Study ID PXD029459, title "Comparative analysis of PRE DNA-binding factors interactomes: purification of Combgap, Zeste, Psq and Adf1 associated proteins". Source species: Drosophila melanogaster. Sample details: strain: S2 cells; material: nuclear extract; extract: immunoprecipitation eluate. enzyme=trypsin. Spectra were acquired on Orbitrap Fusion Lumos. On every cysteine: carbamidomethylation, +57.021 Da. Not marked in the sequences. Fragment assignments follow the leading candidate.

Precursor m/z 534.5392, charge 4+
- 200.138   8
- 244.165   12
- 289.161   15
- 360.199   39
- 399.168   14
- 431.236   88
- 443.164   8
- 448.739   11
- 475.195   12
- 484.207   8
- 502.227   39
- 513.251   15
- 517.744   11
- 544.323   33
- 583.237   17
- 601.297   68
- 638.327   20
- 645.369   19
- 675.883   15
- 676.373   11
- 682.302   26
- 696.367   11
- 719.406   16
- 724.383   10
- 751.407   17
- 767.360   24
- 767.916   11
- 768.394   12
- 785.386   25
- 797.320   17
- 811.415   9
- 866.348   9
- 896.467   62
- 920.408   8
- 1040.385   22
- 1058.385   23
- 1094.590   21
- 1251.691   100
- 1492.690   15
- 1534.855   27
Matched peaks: y2 = 244.165 | y8 = 896.467 | y8^2 = 448.739 | y12 = 1251.691 | y13^2 = 675.883 | y14^2 = 719.406 | y15 = 1534.855 | y15^2 = 767.916 | b4 = 502.227 | b5 = 601.297 | b7 = 785.386 | b4-18 = 484.207 | b7-18 = 767.360 | b15-17^2 = 768.394 | int. AK = 200.138
ID: DRTEVPSVGVAKPSEPELPK (probable, 90%)
Formula: C93H155N25O32
Mass error: +0.3 ppm
Intensity explained: 47%
Cleavages seen: 7 of 19
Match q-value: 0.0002
Source protein: LD12946p (MSBP, Q9VXM4)
Position in protein: 59-78
Species: Drosophila melanogaster
Measured neutral mass: 2134.128 Da
Apparently also in the isolation window: CHGDLVDCTLAAGGR (3+, m/z 534.58): y3 = 289.161 | y4 = 360.199 | y5 = 431.236 | y6 = 544.323 | y7 = 645.369 | b6 = 682.302 | b7 = 797.320